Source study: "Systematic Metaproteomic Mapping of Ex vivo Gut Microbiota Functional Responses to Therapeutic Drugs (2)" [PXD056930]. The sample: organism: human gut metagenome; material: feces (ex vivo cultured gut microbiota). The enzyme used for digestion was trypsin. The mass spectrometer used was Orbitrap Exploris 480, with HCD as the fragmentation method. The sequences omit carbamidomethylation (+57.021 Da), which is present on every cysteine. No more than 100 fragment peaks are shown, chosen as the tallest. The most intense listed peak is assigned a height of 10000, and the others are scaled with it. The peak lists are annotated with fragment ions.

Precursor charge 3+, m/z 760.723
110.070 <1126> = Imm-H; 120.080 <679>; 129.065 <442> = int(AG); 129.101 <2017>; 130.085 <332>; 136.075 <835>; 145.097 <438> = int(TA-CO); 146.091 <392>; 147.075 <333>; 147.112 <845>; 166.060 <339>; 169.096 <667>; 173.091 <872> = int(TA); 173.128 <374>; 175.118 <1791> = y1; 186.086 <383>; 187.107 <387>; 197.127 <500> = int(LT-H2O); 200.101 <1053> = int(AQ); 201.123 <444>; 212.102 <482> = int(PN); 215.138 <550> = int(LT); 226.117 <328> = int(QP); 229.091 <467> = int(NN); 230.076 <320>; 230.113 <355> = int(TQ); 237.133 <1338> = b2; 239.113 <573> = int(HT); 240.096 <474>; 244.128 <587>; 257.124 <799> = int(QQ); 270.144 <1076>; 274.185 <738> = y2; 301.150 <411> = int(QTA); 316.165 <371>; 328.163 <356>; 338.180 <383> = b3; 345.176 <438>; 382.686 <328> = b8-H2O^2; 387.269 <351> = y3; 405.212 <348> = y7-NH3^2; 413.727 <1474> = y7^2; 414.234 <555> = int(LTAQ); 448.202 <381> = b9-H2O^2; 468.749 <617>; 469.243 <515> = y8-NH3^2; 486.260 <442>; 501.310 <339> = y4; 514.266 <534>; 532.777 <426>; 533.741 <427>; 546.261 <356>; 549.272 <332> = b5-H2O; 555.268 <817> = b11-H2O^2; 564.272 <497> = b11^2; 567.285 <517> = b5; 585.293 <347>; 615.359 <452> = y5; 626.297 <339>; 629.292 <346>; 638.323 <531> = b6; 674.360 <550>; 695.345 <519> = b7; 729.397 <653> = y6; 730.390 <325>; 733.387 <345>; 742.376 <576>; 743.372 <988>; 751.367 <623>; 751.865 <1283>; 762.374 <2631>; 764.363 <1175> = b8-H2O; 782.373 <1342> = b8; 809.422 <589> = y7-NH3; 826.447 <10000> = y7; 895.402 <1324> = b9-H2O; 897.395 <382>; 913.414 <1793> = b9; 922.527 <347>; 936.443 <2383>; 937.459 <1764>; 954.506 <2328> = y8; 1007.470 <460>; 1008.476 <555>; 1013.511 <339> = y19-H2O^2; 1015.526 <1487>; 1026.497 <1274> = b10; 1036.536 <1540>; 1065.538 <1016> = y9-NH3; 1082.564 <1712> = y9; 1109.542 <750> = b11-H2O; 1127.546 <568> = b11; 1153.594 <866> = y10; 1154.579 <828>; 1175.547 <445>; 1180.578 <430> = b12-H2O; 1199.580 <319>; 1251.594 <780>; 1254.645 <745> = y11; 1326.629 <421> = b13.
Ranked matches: {"VHTQTAGSMLTAQQPNNNIVR": 0.99}
PTMs: none; Bond coverage: 18 of 20; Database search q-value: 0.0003